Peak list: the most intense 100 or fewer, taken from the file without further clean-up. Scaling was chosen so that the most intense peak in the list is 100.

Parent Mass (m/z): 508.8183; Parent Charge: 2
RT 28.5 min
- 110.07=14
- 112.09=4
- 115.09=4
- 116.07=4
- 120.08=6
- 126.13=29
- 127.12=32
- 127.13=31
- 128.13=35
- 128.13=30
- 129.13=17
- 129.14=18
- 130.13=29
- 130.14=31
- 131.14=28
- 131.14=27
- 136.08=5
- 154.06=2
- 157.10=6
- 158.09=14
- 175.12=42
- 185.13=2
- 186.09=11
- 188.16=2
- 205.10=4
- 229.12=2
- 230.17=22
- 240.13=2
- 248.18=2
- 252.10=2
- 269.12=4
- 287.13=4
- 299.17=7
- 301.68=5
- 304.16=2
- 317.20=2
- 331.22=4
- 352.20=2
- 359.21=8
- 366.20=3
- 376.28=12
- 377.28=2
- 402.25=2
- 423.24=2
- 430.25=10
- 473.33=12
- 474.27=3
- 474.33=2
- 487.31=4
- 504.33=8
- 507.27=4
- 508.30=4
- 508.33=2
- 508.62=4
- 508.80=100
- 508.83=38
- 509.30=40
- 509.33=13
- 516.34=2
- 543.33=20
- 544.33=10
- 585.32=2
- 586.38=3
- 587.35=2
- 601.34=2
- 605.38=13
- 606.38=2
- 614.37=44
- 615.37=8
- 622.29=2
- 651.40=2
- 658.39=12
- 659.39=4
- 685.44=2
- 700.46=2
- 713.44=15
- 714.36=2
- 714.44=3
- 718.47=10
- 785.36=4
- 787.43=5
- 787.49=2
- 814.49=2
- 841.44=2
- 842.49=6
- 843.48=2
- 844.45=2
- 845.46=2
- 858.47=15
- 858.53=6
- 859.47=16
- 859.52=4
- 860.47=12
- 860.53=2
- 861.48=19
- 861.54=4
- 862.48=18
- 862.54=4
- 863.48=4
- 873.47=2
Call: NAILTQK[TMT6plex]
P(correct): 98%
Elemental formula: C42[13C]4H82N11[15N]O13
Error: -0.8 ppm
Explained intensity: 39%
Bonds covered: 5 of 6
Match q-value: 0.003
Protein: Dimethylaniline monooxygenase [N-oxide-forming] 2 (Fmo2, Q8K2I3)
Position in protein: 486-492
Taxon: Mus musculus
Measured neutral mass: 1015.622 Da
Order not shown by the fragments: N1-A2
Peak labels:
126.13,reporter ion
127.12,reporter ion
127.13,reporter ion
128.13,reporter ion
128.13,reporter ion
129.13,reporter ion
129.14,reporter ion
130.13,reporter ion
130.14,reporter ion
131.14,reporter ion
131.14,reporter ion
158.09,a2
186.09,b2
230.17,cleaved tag
299.17,b3
376.28,y1
377.28,y1 M+1
487.31,y2-NH3
504.33,y2
605.38,y3
606.38,y3 M+1
700.46,y4-H2O
718.47,y4

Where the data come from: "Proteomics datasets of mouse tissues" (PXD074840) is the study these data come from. Species: Mus musculus. Digestion enzyme: trypsin. MS/MS on Orbitrap Exploris 240, fragmentation by HCD.